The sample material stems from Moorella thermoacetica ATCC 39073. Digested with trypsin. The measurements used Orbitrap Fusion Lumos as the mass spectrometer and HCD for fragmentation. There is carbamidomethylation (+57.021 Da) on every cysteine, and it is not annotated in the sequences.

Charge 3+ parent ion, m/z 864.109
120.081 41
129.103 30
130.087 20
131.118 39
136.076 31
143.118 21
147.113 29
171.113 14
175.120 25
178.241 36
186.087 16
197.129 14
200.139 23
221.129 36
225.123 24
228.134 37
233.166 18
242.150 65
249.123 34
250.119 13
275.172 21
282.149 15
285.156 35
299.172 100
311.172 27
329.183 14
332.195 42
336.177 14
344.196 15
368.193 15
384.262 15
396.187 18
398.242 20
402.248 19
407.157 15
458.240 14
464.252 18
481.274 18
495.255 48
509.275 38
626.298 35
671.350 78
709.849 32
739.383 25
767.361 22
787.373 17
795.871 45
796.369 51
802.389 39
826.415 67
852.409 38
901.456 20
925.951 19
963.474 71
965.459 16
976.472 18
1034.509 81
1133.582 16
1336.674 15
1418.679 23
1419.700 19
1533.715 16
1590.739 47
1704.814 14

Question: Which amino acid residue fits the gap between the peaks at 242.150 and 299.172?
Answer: The residue mass of glycine (G) is 57.021, which matches the gap of 57.022.

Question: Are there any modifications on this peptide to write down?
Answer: No, there is none to report.

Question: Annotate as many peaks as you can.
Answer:
299.172,b3
1034.509,y10
963.474,y9
826.415,y8
242.150,b2
796.369,y16++ 13C
495.255,y5
1590.739,y16
795.871,y16++
332.195,y4
120.081,imm(F)
852.409,y17++
509.275,b5-NH3
228.134,int(LN)
221.129,int(TF-CO)
285.156,int(GLN)
626.298,y6
249.123,int(TF)
709.849,y14++
136.076,imm(Y)
129.103,y1-H2O
147.113,y1
311.172,int(NLT-H2O)
739.383,y7
225.123,b2-NH3
1418.679,y14
200.139,y2-H2O
767.361,y15++
275.172,y3
143.118,int(GL-CO)
130.087,y1-NH3
398.242,int(GLNL)
925.951,y18++
976.472,y19++
186.087,int(QG)
1533.715,y15
1133.582,y11
282.149,b3-NH3
171.113,int(GL)
329.183,int(NLT)

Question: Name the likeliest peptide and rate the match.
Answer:
* LQGLNLTFIGDGNNVAHSLMYGGAK - firm, 99%

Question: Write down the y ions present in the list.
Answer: y1, y3, y4, y5, y6, y7, y8, y9, y10, y11, y14, y15, y16, y17, y18 and y19.

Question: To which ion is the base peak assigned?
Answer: m/z 299.172 represents b3, namely the first 3 residues (LQG), charge 1+.